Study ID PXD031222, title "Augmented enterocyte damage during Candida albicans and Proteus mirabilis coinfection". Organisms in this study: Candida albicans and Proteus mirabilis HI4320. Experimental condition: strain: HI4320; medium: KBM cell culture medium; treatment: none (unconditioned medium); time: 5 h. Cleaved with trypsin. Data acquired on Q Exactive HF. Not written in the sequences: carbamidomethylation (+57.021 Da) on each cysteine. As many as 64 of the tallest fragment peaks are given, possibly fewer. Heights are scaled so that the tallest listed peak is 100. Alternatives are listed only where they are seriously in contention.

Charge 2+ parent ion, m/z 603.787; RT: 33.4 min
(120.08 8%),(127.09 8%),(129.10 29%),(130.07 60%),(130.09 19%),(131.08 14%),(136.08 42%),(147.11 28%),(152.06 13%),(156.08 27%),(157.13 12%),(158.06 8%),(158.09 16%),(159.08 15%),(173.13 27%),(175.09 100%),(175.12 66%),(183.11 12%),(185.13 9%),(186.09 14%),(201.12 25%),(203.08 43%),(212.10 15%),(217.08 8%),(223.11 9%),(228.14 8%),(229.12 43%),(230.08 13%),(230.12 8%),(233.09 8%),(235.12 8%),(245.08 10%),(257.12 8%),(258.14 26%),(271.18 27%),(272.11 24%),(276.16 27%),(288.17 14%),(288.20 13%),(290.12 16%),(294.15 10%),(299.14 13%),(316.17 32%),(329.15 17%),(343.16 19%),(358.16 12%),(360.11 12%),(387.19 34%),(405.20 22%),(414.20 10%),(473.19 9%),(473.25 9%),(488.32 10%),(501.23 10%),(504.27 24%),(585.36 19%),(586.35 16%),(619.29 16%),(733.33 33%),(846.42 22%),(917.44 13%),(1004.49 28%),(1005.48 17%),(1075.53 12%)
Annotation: 147.11 [y1], 276.16 [y2], 405.20 [y3], 504.27 [y4], 619.29 [y5], 733.33 [y6], 846.42 [y7], 1004.49 [y9], 1075.53 [y10], 203.08 [b2], 290.12 [b3], 129.10 [y1-H2O], 130.09 [y1-NH3], 258.14 [y2-H2O], 387.19 [y3-H2O], 272.11 [b3-H2O], 175.09 [a2], 212.10 [int ASA-H2O], 230.12 [int ASA], 329.15 [int NDV], 343.16 [int LND], 358.16 [int VEE], 473.19 [int DVEE]
Potential peptides:
1) MASALNDVEEK - 99%
Modified residues: none | Formula: C49H83N13O20S | Calculated mass: 1205.5598 Da | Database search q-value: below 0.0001 | Protein match: UDP-glucose 6-dehydrogenase (ugd, B4F145) | Residues: 368-378